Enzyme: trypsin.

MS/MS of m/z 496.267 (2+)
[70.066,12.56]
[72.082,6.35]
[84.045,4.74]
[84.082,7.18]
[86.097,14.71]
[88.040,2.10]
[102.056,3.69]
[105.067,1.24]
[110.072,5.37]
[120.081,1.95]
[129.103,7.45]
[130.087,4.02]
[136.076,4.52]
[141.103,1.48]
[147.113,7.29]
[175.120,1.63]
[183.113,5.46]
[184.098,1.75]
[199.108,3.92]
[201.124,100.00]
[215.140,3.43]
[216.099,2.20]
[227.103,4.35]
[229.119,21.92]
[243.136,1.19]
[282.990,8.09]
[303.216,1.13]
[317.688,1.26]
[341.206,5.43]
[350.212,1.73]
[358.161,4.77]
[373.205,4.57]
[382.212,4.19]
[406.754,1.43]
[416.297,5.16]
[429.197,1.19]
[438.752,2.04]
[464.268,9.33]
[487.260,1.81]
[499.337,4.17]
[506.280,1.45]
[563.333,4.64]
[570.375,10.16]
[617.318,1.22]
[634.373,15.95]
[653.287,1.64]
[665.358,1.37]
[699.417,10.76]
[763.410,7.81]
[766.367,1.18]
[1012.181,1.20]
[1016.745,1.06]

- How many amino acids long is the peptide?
  Peptide length = 8 residues.

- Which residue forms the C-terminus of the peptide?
  Lysine, i.e. K.

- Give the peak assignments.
  147.113 y1; 303.216 y2; 416.297 y3; 563.333 y4; 634.373 y5; 317.688 y5^2+; 763.410 y6; 382.212 y6^2+; 438.752 y7^2+; 229.119 b2; 358.161 b3; 429.197 b4; 129.103 y1-H2O; 130.087 y1-NH3; 499.337 y4-CH4SO; 570.375 y5-CH4SO; 699.417 y6-CH4SO; 350.212 y6-CH4SO^2+; 373.205 y6-H2O^2+; 406.754 y7-CH4SO^2+; 88.040 a1; 201.124 a2; 464.268 p-CH4SO^2+; 487.260 p-H2O^2+; 215.140 int(LE-CO); 243.136 int(LE); 84.045 imm. E-H2O; 84.082 imm. K-NH3; 86.097 imm. L/I; 102.056 imm. E

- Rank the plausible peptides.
  - DLEAM[+15.9949]LRK (99%)

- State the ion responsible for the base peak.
  The annotation at m/z 201.124 is a2, which stands for the first 2 residues (DL), charge 1+, minus CO.